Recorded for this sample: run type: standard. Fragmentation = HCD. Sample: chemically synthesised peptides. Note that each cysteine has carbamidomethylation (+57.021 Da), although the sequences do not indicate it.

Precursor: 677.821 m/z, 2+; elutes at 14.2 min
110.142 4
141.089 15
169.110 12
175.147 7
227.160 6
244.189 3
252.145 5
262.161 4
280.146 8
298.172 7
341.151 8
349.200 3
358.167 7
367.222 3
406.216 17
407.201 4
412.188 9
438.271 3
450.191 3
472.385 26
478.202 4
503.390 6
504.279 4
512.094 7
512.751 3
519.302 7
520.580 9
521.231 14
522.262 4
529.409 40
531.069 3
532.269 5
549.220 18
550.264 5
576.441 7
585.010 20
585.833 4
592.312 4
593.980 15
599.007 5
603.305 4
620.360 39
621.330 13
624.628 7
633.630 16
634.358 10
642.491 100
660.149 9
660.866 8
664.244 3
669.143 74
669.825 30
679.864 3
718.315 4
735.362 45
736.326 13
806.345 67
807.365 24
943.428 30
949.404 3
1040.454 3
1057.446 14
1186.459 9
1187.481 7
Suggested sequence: APENHADTIGSSR - 60%
Peak identities:
y7	735.362
b4	412.188
y6-NH3	603.305